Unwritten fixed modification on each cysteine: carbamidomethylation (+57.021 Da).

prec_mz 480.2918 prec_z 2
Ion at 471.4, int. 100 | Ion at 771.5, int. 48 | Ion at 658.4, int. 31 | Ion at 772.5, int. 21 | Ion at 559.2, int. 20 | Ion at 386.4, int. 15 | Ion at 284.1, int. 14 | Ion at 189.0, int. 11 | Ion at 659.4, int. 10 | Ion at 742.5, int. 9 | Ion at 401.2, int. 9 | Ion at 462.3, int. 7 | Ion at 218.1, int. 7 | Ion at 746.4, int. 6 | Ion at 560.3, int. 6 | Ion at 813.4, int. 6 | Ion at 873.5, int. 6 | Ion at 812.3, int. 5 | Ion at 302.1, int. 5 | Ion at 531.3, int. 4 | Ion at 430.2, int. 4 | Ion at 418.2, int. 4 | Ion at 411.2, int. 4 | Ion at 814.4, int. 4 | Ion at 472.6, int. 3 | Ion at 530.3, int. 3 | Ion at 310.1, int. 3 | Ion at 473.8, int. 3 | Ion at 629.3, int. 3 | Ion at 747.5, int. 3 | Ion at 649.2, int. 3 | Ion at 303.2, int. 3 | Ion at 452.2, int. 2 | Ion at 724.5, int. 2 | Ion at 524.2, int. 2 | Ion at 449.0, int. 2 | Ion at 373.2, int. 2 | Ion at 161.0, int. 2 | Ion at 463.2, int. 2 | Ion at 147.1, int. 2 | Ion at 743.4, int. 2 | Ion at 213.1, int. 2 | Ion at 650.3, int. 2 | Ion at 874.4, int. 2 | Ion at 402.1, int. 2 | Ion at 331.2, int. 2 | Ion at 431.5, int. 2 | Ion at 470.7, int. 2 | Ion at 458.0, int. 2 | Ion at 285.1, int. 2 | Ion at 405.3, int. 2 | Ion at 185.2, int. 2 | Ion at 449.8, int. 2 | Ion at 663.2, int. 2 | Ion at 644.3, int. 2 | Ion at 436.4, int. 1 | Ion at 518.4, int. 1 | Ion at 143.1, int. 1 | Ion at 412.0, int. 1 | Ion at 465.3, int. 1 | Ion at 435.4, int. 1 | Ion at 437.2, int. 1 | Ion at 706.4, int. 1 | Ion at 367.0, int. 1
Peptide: STLVEVLAK [confident, 99%]
Molecular formula: C43H78N10O14; Theoretical neutral mass: 958.5699 Da; Mass error: -0.9 ppm; Protein match: Glycerol kinase (glpK, P0A6F4); Residues: 59-67; Species: Escherichia coli; Termini: one end was not made by the enzyme; Residues whose order the peaks leave open: S1-T2
Peak annotations: 471.4 [p-H2O²⁺], 771.5 [y7], 658.4 [y6], 772.5 [y7 13C], 559.2 [y5], 386.4 [y7²⁺], 284.1 [b3-H2O], 189.0 [b2], 659.4 [y6 13C], 742.5 [b7], 401.2 [b4], 218.1 [y2], 560.3 [y5 13C], 813.4 [b8], 302.1 [b3], 430.2 [y4], 814.4 [b8 13C], 530.3 [b5], 629.3 [b6], 724.5 [b7-H2O], 373.2 [a4], 161.0 [a2], 147.1 [y1], 743.4 [b7 13C], 402.1 [b4 13C], 331.2 [y3]

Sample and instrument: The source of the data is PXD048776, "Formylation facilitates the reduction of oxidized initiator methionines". Sample organism: Escherichia coli. Sample conditions: method: C18 nanoLC, Orbitrap Fusion Lumos, positive mode, DDA CID. Proteins were cut into peptides with trypsin. Fragmentation type: CID. Fragment masses are of low resolution, good to about 0.5 m/z.